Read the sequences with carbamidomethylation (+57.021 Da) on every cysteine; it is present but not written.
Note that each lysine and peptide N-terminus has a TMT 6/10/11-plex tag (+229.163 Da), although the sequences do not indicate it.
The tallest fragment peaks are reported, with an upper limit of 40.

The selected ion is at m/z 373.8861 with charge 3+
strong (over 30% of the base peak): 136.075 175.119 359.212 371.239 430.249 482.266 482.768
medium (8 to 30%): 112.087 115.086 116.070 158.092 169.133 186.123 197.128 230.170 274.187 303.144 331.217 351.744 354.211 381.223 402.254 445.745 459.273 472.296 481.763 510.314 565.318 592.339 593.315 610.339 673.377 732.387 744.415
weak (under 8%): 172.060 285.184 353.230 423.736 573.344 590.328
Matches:
* EAYRPVR	99%
Explained intensity: 72%
Backbone bonds with an ion: 6 of 6
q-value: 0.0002
Protein: Putative cell division control protein (CTHT_0027280, G0S6Y2)
Precursor neutral mass: 1118.636 Da
Residues whose order the peaks leave open: none
Labelled peaks:
m/z 112.087: imm(R-NH3)
m/z 136.075: imm(Y)
m/z 158.092: y(1)-NH3
m/z 169.133: PV-CO internal
m/z 175.119: y(1)
m/z 186.123: y(3)^2+
m/z 197.128: PV internal
m/z 230.170: whole tag
m/z 274.187: y(2)
m/z 331.217: a(1)
m/z 353.230: y(3)-H2O
m/z 354.211: y(3)-NH3
m/z 359.212: b(1)
m/z 371.239: y(3)
m/z 381.223: y(6)^2+
m/z 402.254: a(2)
m/z 423.736: b(5)^2+
m/z 430.249: b(2)
m/z 510.314: y(4)-NH3
m/z 565.318: a(3)
m/z 593.315: b(3)
m/z 673.377: y(5)-NH3
m/z 732.387: b(4)-NH3
m/z 744.415: y(6)-NH3

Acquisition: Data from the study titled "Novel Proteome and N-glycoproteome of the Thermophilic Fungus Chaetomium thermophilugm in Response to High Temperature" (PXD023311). In terms of species, the sample is from Thermochaetoides thermophila. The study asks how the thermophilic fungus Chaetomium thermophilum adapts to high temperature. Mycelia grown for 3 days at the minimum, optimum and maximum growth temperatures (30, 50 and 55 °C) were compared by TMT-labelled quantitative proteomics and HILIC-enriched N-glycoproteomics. Sample conditions: strain: CGMCC 3.17990; material: mycelium; medium: CCM medium; time: 3 days growth; temperature: 30, 50 and 55 °C mixed in one TMT set; fraction: 10. Digest: trypsin. Which instrument and fragmentation? Q Exactive Plus and HCD.